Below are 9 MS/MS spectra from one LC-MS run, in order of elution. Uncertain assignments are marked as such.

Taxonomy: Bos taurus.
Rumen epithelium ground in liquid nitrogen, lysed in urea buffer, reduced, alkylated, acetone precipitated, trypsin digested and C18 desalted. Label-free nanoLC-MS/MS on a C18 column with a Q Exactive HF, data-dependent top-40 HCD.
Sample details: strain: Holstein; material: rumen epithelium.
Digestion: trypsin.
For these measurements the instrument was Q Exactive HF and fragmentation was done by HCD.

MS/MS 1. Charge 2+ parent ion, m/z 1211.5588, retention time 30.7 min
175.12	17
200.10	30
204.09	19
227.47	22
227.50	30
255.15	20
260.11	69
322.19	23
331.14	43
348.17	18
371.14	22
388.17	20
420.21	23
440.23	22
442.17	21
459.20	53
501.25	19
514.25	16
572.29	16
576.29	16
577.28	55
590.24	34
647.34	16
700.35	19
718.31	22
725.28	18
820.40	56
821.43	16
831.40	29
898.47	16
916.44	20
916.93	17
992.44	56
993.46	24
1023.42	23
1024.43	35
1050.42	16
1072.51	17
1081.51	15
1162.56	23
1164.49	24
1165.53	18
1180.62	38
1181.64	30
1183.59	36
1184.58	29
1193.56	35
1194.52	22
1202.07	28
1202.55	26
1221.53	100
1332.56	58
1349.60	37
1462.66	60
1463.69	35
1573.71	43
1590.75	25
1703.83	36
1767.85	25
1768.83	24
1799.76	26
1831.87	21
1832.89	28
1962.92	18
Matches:
1. MQAQMQLQLQGGDGDSGVHGQHV picked at isotope +1, confident
What each peak is: 255.15 [y2] | 440.23 [y4] | 577.28 [y5] | 820.40 [y8] | 992.44 [y10] | 1164.49 [y12] | 1221.53 [y13] | 1349.60 [y14] | 1462.66 [y15] | 1590.75 [y16] | 1703.83 [y17] | 1831.87 [y18] | 916.44 [y18²⁺] | 1962.92 [y19] | 1081.51 [y21²⁺] | 260.11 [b2] | 331.14 [b3] | 459.20 [b4] | 590.24 [b5] | 718.31 [b6] | 831.40 [b7] | 1072.51 [b9] | 1332.56 [y14-NH3] | 1573.71 [y16-NH3] | 442.17 [b4-NH3] | 1202.07 [prec-H2O²⁺] | 1202.55 [prec-NH3²⁺] | 200.10 [int(QA)] | 388.17 [int(QMQ)] | 501.25 [int(QMQL)] | 1832.89 [y18 iso1]

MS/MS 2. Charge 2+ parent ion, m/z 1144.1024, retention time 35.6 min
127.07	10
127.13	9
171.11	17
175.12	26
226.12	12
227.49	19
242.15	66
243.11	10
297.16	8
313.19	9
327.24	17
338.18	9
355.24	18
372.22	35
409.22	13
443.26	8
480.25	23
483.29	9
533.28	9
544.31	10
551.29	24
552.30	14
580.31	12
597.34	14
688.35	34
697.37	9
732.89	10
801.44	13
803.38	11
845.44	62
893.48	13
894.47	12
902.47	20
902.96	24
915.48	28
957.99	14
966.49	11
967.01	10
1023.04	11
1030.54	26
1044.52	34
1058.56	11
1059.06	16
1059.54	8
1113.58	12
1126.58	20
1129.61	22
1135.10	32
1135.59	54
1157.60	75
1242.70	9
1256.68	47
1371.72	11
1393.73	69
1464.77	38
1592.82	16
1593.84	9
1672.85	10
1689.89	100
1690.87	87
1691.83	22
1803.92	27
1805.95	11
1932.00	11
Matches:
1. AVALQNPQAHVIENLHAAAYR picked at isotope +1, confident
What each peak is: 175.12 [y1] | 338.18 [y2] | 409.22 [y3] | 480.25 [y4] | 551.29 [y5] | 688.35 [y6] | 801.44 [y7] | 915.48 [y8] | 1044.52 [y9] | 1157.60 [y10] | 1256.68 [y11] | 1393.73 [y12] | 697.37 [y12²⁺] | 1464.77 [y13] | 732.89 [y13²⁺] | 1592.82 [y14] | 1689.89 [y15] | 845.44 [y15²⁺] | 1803.92 [y16] | 902.47 [y16²⁺] | 1932.00 [y17] | 966.49 [y17²⁺] | 1023.04 [y18²⁺] | 1058.56 [y19²⁺] | 171.11 [b2] | 242.15 [b3] | 355.24 [b4] | 483.29 [b5] | 597.34 [b6] | 893.48 [b9] | 1030.54 [b10] | 1129.61 [b11] | 1242.70 [b12] | 1371.72 [b13] | 1672.85 [y15-NH3] | 957.99 [y17-NH3²⁺] | 580.31 [b6-NH3] | 327.24 [a4] | 1135.10 [prec-NH3²⁺] | 243.11 [int(QN)] | 297.16 [int(PQA)] | 313.19 [int(ALQ)] | 533.28 [int(PQAHV)] | 1059.06 [y19²⁺ iso1] | 1135.59 [prec-NH3²⁺ iso1]

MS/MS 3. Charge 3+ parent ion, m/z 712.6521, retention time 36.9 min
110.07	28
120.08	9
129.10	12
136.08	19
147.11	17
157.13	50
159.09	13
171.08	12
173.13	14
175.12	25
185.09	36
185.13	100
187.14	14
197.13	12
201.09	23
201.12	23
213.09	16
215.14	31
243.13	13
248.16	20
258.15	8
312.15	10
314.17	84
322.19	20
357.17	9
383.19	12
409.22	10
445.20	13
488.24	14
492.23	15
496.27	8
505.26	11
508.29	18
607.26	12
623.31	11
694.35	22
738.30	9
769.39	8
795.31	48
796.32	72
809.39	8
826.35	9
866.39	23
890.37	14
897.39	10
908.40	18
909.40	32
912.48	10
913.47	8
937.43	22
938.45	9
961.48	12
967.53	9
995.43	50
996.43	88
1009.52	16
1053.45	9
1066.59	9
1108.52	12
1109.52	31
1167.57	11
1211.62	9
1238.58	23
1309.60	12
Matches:
1. QSYLYHDYQAGDADVFSR picked at isotope +1, leaning
2. Q(+0.98)SYLYHDYQAGDADVFSR, doubtful
What each peak is (first sequence): 175.12 [y1] | 409.22 [y3] | 508.29 [y4] | 623.31 [y5] | 312.15 [y5²⁺] | 694.35 [y6] | 809.39 [y7] | 866.39 [y8] | 937.43 [y9] | 995.43 [y17-NH3²⁺] | 890.37 [b7-NH3] | 445.20 [b7-H2O²⁺] | 110.07 [H immonium] | 120.08 [F immonium] | 136.08 [Y immonium]

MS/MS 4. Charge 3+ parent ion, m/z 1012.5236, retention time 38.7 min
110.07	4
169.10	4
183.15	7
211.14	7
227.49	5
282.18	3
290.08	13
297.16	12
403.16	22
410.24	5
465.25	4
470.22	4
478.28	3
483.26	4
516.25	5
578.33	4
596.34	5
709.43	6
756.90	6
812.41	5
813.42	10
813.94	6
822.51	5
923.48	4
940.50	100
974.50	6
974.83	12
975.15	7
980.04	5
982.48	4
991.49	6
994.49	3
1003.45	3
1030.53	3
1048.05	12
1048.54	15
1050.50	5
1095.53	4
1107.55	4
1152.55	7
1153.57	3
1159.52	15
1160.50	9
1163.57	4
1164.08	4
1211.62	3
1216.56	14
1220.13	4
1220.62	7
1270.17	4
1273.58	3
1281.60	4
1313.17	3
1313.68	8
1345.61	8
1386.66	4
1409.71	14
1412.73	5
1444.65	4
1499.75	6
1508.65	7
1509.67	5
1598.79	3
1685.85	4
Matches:
1. IPAQSVILLHAC(+57.02)AHN(+0.98)PTGVDPRPEQWK, doubtful
2. IPAQSVILLHAC(+57.02)AHNPTGVDPRPEQWK picked at isotope +1, doubtful
What each peak is (first sequence): 940.50 [y7] | 1211.62 [y10] | 1409.71 [y12] | 982.48 [y17²⁺] | 1107.55 [y19²⁺] | 1164.08 [y20²⁺] | 1220.62 [y21²⁺] | 1270.17 [y22²⁺] | 1313.68 [y23²⁺] | 974.83 [y26³⁺] | 211.14 [b2] | 282.18 [b3] | 410.24 [b4] | 596.34 [b6] | 709.43 [b7] | 822.51 [b8] | 813.94 [b15²⁺] | 1048.54 [b20²⁺] | 923.48 [y7-NH3] | 578.33 [b6-H2O] | 183.15 [a2] | 169.10 [int(PA)] | 297.16 [int(PAQ)] | 483.26 [int(PAQSV)] | 110.07 [H immonium]

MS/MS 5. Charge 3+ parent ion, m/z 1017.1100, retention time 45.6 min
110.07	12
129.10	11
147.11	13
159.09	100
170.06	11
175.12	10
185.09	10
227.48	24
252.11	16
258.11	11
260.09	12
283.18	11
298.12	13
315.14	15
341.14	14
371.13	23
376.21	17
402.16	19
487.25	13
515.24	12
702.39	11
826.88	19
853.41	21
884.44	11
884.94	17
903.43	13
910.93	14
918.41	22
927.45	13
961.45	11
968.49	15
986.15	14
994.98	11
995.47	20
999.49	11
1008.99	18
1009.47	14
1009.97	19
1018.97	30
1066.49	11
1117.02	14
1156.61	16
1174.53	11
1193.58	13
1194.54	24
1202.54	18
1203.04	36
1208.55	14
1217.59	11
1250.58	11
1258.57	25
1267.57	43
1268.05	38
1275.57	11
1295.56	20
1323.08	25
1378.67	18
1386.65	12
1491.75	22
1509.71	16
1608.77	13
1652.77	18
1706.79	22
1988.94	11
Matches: unknown

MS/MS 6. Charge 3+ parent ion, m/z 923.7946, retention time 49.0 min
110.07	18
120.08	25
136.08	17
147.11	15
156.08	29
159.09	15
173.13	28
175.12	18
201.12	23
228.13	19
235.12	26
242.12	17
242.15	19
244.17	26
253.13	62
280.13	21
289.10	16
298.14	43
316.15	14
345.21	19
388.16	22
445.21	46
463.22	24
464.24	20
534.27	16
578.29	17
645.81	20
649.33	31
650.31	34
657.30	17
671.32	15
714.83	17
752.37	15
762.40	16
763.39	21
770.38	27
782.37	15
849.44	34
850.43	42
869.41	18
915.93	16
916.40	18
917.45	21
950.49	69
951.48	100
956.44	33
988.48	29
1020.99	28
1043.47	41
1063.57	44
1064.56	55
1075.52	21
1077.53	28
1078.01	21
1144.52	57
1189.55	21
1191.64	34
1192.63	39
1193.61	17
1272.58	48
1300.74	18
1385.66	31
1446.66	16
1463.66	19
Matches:
1. FAAEHTIFASNTSSLQITSLANSTTR picked at isotope +1, doubtful
2. FAAEHTIFASNTSSLQITSLAN(+0.98)STTR, doubtful
3. FAAEHTIFASNTSSLQ(+0.98)ITSLANSTTR, doubtful
What each peak is (first sequence): 175.12 [y1] | 464.24 [y4] | 578.29 [y5] | 649.33 [y6] | 762.40 [y7] | 849.44 [y8] | 950.49 [y9] | 1063.57 [y10] | 1191.64 [y11] | 657.30 [b6] | 770.38 [b7] | 917.45 [b8] | 988.48 [b9] | 1075.52 [b10] | 1189.55 [b11] | 645.81 [b12²⁺] | 752.37 [b7-H2O] | 1272.58 [b12-H2O] | 1446.66 [b14-H2O] | 951.48 [b18-H2O²⁺] | 110.07 [H immonium] | 120.08 [F immonium]

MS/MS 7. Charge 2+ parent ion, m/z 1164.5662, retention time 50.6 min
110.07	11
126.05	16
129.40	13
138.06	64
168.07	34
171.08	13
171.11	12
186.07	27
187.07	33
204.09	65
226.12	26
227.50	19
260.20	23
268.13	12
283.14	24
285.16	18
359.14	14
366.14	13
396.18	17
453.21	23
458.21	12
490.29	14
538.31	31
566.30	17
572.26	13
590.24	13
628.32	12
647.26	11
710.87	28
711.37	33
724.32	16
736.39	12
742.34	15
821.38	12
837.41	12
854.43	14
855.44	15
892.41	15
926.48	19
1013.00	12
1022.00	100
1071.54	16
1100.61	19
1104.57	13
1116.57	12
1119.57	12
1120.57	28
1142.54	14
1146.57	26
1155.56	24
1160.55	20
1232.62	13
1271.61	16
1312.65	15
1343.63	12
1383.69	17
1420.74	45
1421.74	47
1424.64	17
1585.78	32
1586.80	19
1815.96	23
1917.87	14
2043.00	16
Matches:
1. GEVPC(+57.02)TVTTASALDEATLTELK plus a sodium ion in place of a proton (+21.982 Da), site not determined, tentative
What each peak is: 260.20 [y2] | 490.29 [y4] | 1312.65 [y12] | 1383.69 [y13] | 1585.78 [y15] | 2043.00 [y19] | 1022.00 [y19²⁺] | 1071.54 [y20²⁺] | 187.07 [b2] | 1424.64 [b14] | 1013.00 [y19-H2O²⁺] | 268.13 [b3-H2O] | 1155.56 [prec-H2O²⁺] | 359.14 [int(PC(+57.02)T)] | 458.21 [int(VPC(+57.02)T)]

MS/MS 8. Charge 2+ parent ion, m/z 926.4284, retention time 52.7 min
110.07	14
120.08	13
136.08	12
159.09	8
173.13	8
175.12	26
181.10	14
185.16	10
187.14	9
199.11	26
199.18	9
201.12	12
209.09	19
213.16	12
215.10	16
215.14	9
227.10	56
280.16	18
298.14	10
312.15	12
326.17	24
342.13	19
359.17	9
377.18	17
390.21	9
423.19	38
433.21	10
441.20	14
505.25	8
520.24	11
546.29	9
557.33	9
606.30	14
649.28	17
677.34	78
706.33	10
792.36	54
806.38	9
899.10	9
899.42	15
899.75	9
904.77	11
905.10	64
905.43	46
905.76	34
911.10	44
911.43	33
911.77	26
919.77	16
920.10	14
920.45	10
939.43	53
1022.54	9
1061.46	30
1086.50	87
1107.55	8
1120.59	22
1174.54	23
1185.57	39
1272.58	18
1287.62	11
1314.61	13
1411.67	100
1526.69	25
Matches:
1. EPVDPEVFFN(+0.98)ATGC(+57.02)LR, confident
What each peak is: 175.12 [y1] | 505.25 [y4] | 606.30 [y5] | 677.34 [y6] | 792.36 [y7] | 939.43 [y8] | 1086.50 [y9] | 1185.57 [y10] | 1314.61 [y11] | 1411.67 [y12] | 706.33 [y12²⁺] | 1526.69 [y13] | 227.10 [b2] | 326.17 [b3] | 441.20 [b4] | 209.09 [b2-H2O] | 423.19 [b4-H2O] | 520.24 [b5-H2O] | 649.28 [b6-H2O] | 199.11 [a2] | 215.10 [int(VD)] | 312.15 [int(PVD)] | 342.13 [int(DPE)] | 120.08 [F immonium]

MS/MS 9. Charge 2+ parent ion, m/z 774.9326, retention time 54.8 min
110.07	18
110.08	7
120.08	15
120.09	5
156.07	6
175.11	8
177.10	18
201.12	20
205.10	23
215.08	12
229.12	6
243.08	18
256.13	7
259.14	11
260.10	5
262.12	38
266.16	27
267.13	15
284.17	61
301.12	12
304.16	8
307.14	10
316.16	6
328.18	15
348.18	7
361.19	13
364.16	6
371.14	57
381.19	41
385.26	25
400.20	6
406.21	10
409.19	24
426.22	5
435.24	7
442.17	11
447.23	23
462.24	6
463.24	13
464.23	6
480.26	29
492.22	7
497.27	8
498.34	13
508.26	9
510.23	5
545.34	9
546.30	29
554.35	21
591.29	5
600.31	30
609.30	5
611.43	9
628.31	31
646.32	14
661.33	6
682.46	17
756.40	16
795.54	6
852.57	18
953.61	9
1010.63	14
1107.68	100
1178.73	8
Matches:
1. C(+39.99)VQAPGTGLALLPLR, leaning
What each peak is: 385.26 [y3] | 498.34 [y4] | 611.43 [y5] | 682.46 [y6] | 795.54 [y7] | 852.57 [y8] | 953.61 [y9] | 1010.63 [y10] | 1107.68 [y11] | 554.35 [y11²⁺] | 1178.73 [y12] | 243.08 [b2] | 371.14 [b3] | 442.17 [b4] | 545.34 [y11-H2O²⁺] | 215.08 [a2] | 256.13 [int(PGT)] | 497.27 [int(PGTGLA)]